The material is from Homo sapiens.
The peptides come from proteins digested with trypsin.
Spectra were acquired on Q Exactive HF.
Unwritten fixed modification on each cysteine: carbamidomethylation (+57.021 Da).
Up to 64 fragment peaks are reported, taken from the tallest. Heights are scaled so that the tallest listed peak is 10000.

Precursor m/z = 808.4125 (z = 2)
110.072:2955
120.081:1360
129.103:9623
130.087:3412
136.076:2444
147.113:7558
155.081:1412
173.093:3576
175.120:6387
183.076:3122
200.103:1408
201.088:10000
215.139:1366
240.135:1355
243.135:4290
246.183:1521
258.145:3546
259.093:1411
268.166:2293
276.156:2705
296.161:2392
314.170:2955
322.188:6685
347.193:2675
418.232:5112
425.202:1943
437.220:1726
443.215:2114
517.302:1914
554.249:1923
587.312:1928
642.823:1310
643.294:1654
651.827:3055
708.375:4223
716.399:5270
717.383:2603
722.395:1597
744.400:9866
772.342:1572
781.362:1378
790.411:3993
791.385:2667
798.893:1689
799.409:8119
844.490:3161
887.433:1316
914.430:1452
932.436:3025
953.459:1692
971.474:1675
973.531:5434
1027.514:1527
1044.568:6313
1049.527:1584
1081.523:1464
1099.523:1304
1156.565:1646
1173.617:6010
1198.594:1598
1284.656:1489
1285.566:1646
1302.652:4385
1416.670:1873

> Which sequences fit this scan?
{"EALEEAEKAQVAAEK": "99%"}

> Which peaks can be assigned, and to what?
147.113 y1 +K | 276.156 y2 +E | 347.193 y3 +A | 418.232 y4 +A | 517.302 y5 +V | 716.399 y7 +AQ | 844.490 y8 +K | 973.531 y9 +E | 1044.568 y10 +A | 1173.617 y11 +E | 587.312 y11²⁺ | 1302.652 y12 +E | 651.827 y12²⁺ | 708.375 y13²⁺ +L | 201.088 b2 +EA | 314.170 b3 +L | 443.215 b4 +E | 643.294 b6 +EA | 772.342 b7 +E | 971.474 b9 +KA | 1099.523 b10 +Q | 1198.594 b11 +V | 129.103 y1-H2O | 130.087 y1-NH3 | 258.145 y2-H2O | 1284.656 y12-H2O | 642.823 y12-H2O²⁺ | 183.076 b2-H2O | 296.161 b3-H2O | 425.202 b4-H2O | 554.249 b5-H2O | 953.459 b9-H2O | 1081.523 b10-H2O | 173.093 a2 | 799.409 parent-H2O²⁺ | 200.103 internal AQ | 215.139 internal LE-CO | 243.135 internal LE | 259.093 internal EE

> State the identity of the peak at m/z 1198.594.
The peak at m/z 1198.594 is assigned to b11, which represents the first 11 residues (EALEEAEKAQV), charge 1+.

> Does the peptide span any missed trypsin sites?
Missed sites: 1, after K8.

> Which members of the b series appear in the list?
b2, b3, b4, b6, b7, b9, b10 and b11.

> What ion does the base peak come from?
The ion b2 gives the peak at m/z 201.088; it corresponds to the first 2 residues (EA), charge 1+.